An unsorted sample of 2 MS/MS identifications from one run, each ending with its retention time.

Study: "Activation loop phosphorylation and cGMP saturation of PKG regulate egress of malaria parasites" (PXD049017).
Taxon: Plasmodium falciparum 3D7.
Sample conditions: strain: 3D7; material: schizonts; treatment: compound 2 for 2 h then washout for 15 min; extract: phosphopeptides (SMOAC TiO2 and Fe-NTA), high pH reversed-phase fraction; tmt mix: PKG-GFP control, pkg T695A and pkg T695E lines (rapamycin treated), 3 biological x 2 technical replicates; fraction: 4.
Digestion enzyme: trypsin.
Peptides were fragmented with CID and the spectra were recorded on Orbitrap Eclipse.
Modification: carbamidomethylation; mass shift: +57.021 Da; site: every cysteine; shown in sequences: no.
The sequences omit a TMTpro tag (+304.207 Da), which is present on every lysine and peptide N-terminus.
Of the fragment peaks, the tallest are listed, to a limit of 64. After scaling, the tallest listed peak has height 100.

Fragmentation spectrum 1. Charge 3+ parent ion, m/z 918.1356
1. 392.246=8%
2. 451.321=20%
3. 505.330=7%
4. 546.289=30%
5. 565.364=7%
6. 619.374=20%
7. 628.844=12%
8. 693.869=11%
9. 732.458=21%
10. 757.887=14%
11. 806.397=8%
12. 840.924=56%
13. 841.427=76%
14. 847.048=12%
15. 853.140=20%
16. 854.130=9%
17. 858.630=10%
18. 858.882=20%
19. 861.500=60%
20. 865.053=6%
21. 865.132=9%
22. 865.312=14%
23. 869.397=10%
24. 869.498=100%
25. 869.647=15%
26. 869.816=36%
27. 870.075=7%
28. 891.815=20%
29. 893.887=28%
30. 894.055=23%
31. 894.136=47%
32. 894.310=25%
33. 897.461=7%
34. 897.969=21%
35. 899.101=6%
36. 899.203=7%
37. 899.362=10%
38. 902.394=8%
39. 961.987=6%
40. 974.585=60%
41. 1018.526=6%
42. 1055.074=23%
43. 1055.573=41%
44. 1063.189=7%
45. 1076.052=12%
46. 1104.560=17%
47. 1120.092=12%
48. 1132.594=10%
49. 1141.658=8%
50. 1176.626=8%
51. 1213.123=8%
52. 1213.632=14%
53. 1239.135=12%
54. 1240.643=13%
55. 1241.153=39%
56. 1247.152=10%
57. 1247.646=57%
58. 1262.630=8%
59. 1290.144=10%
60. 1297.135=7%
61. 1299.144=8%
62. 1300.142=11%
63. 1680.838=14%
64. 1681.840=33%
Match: SLNIELPS[Phospho]EEYKDELER [0.99]
Peak labels:
* 841.427 = y11-H3PO4++ M+1
* 861.500 = b5
* 974.585 = b6
* 840.924 = y11-H3PO4++
* 1055.573 = b13-H3PO4++ M+1
* 546.289 = y4
* 1055.074 = b13-H3PO4++
* 732.458 = b4
* 619.374 = b3
* 757.887 = y9++
* 1680.838 = y11-H3PO4
* 628.844 = y7++
* 392.246 = b1
* 897.461 = y12-H3PO4++
* 505.330 = b2
* 961.987 = y13-H3PO4++
* 1018.526 = y14-H3PO4++
Elution time: 103.8 minutes

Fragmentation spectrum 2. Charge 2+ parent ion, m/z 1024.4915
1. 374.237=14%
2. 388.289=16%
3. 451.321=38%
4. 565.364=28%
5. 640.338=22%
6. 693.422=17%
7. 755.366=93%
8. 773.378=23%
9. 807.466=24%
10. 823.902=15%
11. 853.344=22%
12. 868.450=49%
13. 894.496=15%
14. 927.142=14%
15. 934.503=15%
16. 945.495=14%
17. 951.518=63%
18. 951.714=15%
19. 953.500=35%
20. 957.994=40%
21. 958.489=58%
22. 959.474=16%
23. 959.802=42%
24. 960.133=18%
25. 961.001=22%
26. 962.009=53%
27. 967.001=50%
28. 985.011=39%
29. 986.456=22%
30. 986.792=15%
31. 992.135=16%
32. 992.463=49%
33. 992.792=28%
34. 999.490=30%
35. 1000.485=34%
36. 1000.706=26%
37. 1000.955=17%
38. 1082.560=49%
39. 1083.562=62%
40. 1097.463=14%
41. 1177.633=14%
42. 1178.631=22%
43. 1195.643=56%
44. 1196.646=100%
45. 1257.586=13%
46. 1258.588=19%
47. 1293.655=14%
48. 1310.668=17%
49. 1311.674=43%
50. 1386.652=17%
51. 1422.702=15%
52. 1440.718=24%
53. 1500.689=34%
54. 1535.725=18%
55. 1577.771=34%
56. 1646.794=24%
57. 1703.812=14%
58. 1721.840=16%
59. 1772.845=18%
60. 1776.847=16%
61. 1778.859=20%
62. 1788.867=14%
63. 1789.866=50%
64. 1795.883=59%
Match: S[Phospho]HEDIMGSNQNK [0.99]
Peak labels:
* 755.366 = b4-H3PO4
* 951.518 = y6
* 1083.562 = y7 M+1
* 1195.643 = y8
* 868.450 = b5-H3PO4
* 1082.560 = y7
* 451.321 = y1
* 1000.485 = b6-H3PO4 M+1
* 999.490 = b6-H3PO4
* 565.364 = y2
* 807.466 = y4
* 853.344 = b4
* 640.338 = b3-H3PO4
* 1258.588 = b9-H3PO4 M+1
* 1310.668 = y9
* 693.422 = y3
* 894.496 = y5
* 1293.655 = y9-NH3
* 1097.463 = b6
* 1177.633 = y8-H2O
* 1257.586 = b9-H3PO4
Elution time: 43.3 minutes